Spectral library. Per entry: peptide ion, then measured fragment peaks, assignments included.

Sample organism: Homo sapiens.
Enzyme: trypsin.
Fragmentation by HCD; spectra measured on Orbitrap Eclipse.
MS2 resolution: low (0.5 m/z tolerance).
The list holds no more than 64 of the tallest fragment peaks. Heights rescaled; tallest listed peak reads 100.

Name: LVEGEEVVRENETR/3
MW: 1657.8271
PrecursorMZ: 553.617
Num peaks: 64
101.96 1
110.05 2
129.12 2
130.13 2
175.20 3 y1
185.21 34 a2
186.11 4
201.16 2
213.10 10 b2
214.05 1
223.21 1
226.04 1
229.15 3
244.03 1
251.06 2
260.14 3 y4^2
276.15 8 y2
298.13 2
390.29 1
438.67 2
445.03 1
470.20 2
501.82 2
503.08 2
507.17 2
509.77 2
519.17 2
534.16 1
547.40 1
562.23 2
566.46 6 y9^2
612.78 4
631.08 3
635.33 1
641.86 1
659.49 28 y11^2
660.49 6
671.32 1
676.52 2
691.46 2
699.83 2
700.86 3
715.10 21 y12-18^2
715.91 1
720.39 1
724.03 100 y12^2
724.93 13
726.05 2
731.50 2
743.60 2
773.71 18 y13^2
774.36 5
851.41 2
852.23 1
876.56 2
886.49 1
887.70 1
890.26 2
920.58 2
986.68 2
988.50 2
1042.56 1
1171.52 5
1172.53 3
Match probability: 99%

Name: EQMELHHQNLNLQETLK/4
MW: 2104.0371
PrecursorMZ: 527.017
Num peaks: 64
129.06 45
130.06 28
136.05 33
147.13 47 y1
159.15 23
175.14 29
240.13 30 b2-18
258.10 20 b2
272.22 24
379.91 21
394.18 27
472.33 33
473.35 31
486.19 22
490.35 70 y4
491.27 28 y4 isotope
493.41 24
496.35 24
500.23 21 b4-18
501.38 33
506.44 21
516.28 44
517.22 21
518.29 28 b4
520.77 55
521.41 22
522.31 21
524.42 22
547.29 22
548.42 21
556.87 41
559.33 34
565.45 100
575.03 21
577.30 23
580.42 22
583.28 20
593.42 20
599.46 22
600.28 27
601.33 51 y10^2 or y5-17
608.04 22
617.03 31 y15^3
618.39 61 y5
619.37 37
621.94 38
630.49 23
631.45 37
660.36 24
665.19 33
670.30 46
671.26 26
679.08 72
680.09 24
688.07 49 b11^2
717.41 22
731.48 40 y6
735.47 45
736.37 28
744.44 24 b12^2
753.44 20
805.44 24
846.43 31
857.61 20
Match probability: 99%

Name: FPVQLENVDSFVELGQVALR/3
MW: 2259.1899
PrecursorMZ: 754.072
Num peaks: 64
120.22 90 imm. F
136.02 37
171.21 13
175.14 17 y1
183.18 14
229.16 16
359.23 21 y3
429.09 14
430.08 14
431.23 15
440.31 15 y4-18
458.32 14 y4
484.33 14
562.54 15
565.28 16 b10^2
586.41 13 y5
629.53 21
639.13 20 b11^2
643.45 100 y6
644.49 25 y6 isotope
706.32 18
715.35 18
721.56 15
733.47 13
742.56 27
747.42 18
756.44 47 y7
757.44 13 y7 isotope
761.50 18
762.37 18
802.52 13
828.72 24
829.55 13
842.51 16
843.39 16
861.47 16
862.51 14
863.51 16
875.09 18
876.49 29
877.49 17
878.38 14
885.50 64 y8
886.60 27 y8 isotope
904.45 15
927.43 18 b8
947.49 15
949.61 13
955.46 13
976.65 20
984.78 28 y9
987.41 15 b18^2
989.68 13
990.58 19
1009.45 16
1034.54 15
1035.45 17
1039.37 13
1107.57 19
1111.75 34
1112.61 27
1129.64 25 b10
1130.56 14 b10 isotope
1276.62 15 b11
Match probability: 99%

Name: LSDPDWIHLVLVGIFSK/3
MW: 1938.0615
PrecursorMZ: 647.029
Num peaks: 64
120.06 67 imm. F
129.01 59 y1-18
155.04 32
173.09 70 a2
185.22 25
199.15 28
201.09 62 b2
213.11 24
227.16 29
274.27 30
316.18 26 b3
368.81 45
399.06 56
414.19 30
440.64 45
472.17 31
491.63 26
508.55 30
538.75 47
540.86 50
551.45 28 y5
556.65 25
563.30 24
571.72 25
589.65 25
597.27 84
608.69 25
649.26 50
650.39 45 y6
655.83 23
686.14 32
706.48 56 y12^2
707.38 37
716.87 25
719.77 26
747.38 27
752.21 40
761.42 26
763.70 100
769.18 26
792.10 28
798.12 53
803.86 30
805.36 27
810.92 23
812.71 86 y14^2
813.48 27
832.90 25
846.49 33
847.32 26
861.38 39
870.52 58
913.89 76 y16^2
916.57 27
942.49 26
975.64 78 y9
976.50 35 y9 isotope
983.22 33
1032.58 29
1112.60 39 y10
1113.95 56
1114.73 48
1185.28 28
1216.78 24
Match probability: 99%

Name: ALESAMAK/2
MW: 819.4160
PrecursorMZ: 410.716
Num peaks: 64
70.01 5
72.09 8
74.04 3
84.03 7
86.09 100 imm. L/I
87.08 6
104.04 6 imm. M
120.10 10
129.12 9 y1-18
130.08 5
147.01 9 y1
155.15 4
157.11 42 a2
158.09 4
169.15 10
171.14 5
173.14 14
175.07 7
183.10 3
185.13 9 b2
187.10 5
199.09 5
200.14 3
201.04 9 y2-17
215.15 4
217.10 7
218.11 10 y2
234.22 5
244.31 5
249.17 6
262.07 7
270.08 7
284.19 3
288.08 7
321.23 14
349.16 5 y3
352.76 5
361.22 4
402.21 5
420.25 18 y4
474.26 5
487.32 4
488.30 4
507.28 12 y5
508.33 4 y5 isotope
519.28 5
545.35 5
574.39 6
575.34 8 a6
576.26 4
593.25 3
606.34 8
607.49 5
618.33 6 y6-18
619.34 3
620.42 12
621.32 5
636.35 22 y6
637.28 6 y6 isotope
671.43 3
672.42 3
689.35 3
707.41 23
708.47 10
Match probability: 98%

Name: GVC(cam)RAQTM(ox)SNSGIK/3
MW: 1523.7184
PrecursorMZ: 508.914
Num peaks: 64
110.00 4
120.03 5
122.01 4
130.14 5
173.07 6
226.55 5
227.95 7
239.68 5
254.08 7
265.95 5
279.74 5
283.04 4
305.08 5
317.00 7
317.90 4
322.10 12
336.33 15
344.84 17
362.06 5
367.06 8
375.15 4
381.82 4
390.06 4
435.24 9
476.06 5
504.25 16 b9^2
519.38 7
526.47 5
533.10 8
558.19 12
599.01 5
601.42 11
602.24 5
605.22 12
606.35 10
627.29 6
631.78 5
633.23 100 b12^2
634.34 35
635.28 5
637.26 5
653.28 6
658.45 4
670.42 7
672.45 7 b6
688.38 83
689.39 33
690.46 4
705.35 6
718.92 5
725.40 5
728.29 9
735.34 5
740.40 8
741.46 6
746.45 9
747.42 8
779.45 6
780.44 8
788.50 5
789.49 7
794.45 4
853.38 21 y8
967.63 6
Match probability: 95%